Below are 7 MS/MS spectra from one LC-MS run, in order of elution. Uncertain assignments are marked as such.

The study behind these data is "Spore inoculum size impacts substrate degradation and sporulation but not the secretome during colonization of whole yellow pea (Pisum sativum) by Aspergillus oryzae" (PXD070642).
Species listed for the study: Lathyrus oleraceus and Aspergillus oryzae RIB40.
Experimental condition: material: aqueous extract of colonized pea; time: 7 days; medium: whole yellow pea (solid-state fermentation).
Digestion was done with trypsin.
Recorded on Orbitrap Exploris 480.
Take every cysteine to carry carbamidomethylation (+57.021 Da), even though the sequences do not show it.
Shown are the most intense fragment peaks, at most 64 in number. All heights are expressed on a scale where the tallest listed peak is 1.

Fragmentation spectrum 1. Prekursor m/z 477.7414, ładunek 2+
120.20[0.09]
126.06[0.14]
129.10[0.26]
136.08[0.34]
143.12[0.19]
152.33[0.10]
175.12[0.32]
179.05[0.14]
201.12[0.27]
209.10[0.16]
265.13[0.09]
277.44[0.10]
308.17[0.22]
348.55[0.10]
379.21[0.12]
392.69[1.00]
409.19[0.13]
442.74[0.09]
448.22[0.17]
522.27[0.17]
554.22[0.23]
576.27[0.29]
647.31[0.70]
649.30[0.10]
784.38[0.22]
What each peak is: {"143.12": "a2", "175.12": "y1", "209.10": "int. HA", "308.17": "b3", "379.21": "b4", "392.69": "y7++", "448.22": "y4", "576.27": "y5", "647.31": "y6", "784.38": "y7"}
Peptide call: AVHAQASDR
P(correct): 0.99
Other candidates: none
Precursor mass error: +0.4 ppm; Intensity explained: 59%; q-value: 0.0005; Protein's organism: Aspergillus oryzae

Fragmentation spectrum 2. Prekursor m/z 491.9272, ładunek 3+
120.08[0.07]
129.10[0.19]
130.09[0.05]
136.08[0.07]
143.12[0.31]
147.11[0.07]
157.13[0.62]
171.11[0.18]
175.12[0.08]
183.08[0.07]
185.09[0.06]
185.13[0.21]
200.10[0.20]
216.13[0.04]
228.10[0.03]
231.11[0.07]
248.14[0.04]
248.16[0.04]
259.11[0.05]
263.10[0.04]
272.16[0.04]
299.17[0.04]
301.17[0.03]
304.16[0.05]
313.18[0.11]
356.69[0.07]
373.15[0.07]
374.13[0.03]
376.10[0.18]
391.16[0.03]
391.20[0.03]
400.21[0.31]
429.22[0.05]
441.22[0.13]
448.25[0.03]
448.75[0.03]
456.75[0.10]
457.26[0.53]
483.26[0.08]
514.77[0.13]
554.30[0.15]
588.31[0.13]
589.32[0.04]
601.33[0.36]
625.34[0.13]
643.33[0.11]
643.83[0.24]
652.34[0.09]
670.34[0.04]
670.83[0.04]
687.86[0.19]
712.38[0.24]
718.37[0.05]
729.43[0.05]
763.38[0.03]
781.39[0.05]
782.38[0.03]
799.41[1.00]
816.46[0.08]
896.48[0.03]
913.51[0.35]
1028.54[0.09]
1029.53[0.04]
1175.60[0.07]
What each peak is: {"129.10": "y1-H2O", "130.09": "y1-NH3", "147.11": "y1", "248.16": "y2", "301.17": "y5++", "601.33": "y5", "729.43": "y6"}
Peptide call: SSLQGGTNKPQQTK
P(correct): 0.70
Other candidates: none

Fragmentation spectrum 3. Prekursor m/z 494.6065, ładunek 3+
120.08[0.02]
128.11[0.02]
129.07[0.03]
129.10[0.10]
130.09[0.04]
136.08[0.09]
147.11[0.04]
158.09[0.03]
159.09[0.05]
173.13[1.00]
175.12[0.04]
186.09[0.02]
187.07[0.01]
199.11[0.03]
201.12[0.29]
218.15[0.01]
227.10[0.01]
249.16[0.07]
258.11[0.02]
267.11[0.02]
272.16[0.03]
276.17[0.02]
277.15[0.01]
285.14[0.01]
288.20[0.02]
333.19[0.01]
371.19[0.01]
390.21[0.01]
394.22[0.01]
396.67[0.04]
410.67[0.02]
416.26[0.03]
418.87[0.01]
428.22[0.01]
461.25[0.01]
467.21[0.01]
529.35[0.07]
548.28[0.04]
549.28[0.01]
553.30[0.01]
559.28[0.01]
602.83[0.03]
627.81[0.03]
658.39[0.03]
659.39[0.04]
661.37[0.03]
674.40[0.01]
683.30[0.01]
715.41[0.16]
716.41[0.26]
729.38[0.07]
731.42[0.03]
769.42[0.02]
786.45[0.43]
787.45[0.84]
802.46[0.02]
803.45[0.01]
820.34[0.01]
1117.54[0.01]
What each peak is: {"120.08": "immonium F", "129.10": "y1-H2O", "130.09": "y1-NH3", "136.08": "immonium Y", "147.11": "y1", "201.12": "y2-NH3", "218.15": "y2", "249.16": "a2", "277.15": "b2", "553.30": "y10++", "602.83": "y11++", "729.38": "y7"}
Peptide call: YIVTFKPGIDEAK selected as M+1
P(correct): 0.75
Other candidates: none

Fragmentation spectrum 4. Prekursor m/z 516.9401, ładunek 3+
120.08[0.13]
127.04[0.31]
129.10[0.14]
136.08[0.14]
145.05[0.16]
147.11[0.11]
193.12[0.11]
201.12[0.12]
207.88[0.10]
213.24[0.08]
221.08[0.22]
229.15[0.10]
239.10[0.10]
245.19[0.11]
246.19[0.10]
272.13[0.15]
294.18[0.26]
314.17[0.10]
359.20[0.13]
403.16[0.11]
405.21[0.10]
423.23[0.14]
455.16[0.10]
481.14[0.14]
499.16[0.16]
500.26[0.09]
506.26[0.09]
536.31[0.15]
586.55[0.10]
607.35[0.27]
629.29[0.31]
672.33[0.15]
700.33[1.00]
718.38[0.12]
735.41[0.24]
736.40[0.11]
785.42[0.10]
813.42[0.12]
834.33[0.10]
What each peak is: {"120.08": "immonium F", "129.10": "y1-H2O", "147.11": "y1", "294.18": "y2", "314.17": "int. EAI", "359.20": "y6-H2O++", "423.23": "y3", "536.31": "y4", "607.35": "y5", "629.29": "b5", "700.33": "b6", "718.38": "y6-NH3", "735.41": "y6", "785.42": "a7", "813.42": "b7"}
Peptide call: ERVDEAIQAIEFK selected as M+1
P(correct): 0.99
Other candidates: none
Intensity explained: 52%; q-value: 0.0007; Protein's organism: Aspergillus oryzae

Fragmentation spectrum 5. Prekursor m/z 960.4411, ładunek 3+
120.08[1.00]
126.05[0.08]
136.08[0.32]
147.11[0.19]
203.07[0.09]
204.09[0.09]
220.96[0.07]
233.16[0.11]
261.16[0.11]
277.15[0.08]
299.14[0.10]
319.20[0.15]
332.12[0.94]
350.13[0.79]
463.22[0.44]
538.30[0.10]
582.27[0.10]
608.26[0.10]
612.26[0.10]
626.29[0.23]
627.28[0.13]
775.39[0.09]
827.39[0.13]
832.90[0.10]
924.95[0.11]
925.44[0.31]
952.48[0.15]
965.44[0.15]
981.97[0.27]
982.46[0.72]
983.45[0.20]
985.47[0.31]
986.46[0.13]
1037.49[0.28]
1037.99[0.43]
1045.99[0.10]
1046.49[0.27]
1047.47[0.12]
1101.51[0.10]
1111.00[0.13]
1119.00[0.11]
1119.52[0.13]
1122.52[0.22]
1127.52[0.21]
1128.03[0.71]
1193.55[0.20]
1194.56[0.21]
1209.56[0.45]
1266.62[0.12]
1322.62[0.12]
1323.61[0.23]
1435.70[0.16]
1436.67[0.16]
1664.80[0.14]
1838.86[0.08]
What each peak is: {"120.08": "immonium F", "136.08": "immonium Y", "147.11": "y1", "203.07": "b2", "233.16": "int. FL-CO", "261.16": "int. FL", "319.20": "y3", "332.12": "b3-H2O", "350.13": "b3", "463.22": "b4", "608.26": "b5-H2O", "626.29": "b5", "827.39": "y8", "924.95": "y18++", "981.97": "y19++", "982.46": "b17-H2O++", "985.47": "y10", "1037.49": "y20-NH3++", "1037.99": "y20-NH3++ M+1", "1045.99": "y20++", "1119.00": "y21-NH3++", "1122.52": "y11", "1127.52": "y21++", "1193.55": "y12", "1322.62": "y13", "1435.70": "y14"}
Peptide call: DSFLYYQNGQDILEAHSASGSSW[Trp->Kynurenin]TAK
P(correct): 0.85
Other candidates: none
Precursor mass error: -1.1 ppm; Intensity explained: 62%; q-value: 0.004; Protein's organism: Aspergillus oryzae

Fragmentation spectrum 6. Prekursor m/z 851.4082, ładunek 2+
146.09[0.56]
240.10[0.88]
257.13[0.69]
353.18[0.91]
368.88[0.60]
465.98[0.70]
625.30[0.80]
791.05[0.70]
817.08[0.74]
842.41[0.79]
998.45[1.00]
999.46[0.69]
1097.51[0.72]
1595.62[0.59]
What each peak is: {"240.10": "b2-NH3", "257.13": "b2", "353.18": "b3-NH3", "625.30": "y4", "842.41": "precursor-NH3++", "998.45": "y7", "1097.51": "y8"}
Peptide call: QQLSFVMNQWYEK selected as M+1
P(correct): 0.90
Other candidates: none
Intensity explained: 56%; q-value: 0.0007; Protein's organism: Aspergillus oryzae

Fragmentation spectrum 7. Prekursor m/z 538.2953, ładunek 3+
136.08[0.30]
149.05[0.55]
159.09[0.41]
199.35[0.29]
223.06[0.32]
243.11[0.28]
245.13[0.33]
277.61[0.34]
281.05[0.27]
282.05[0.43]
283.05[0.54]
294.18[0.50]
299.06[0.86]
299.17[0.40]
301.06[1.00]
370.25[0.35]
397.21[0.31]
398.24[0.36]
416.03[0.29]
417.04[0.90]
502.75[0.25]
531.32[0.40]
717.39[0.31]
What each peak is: {"159.09": "immonium W", "299.17": "b3", "370.25": "a4", "397.21": "int. PIAD", "398.24": "b4", "502.75": "y9++", "531.32": "y5", "717.39": "y6"}
Peptide call: LANVPIADTWAALEK selected as M+1
P(correct): 0.85
Other candidates: none
Intensity explained: 28%; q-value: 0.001; Protein's organism: Aspergillus oryzae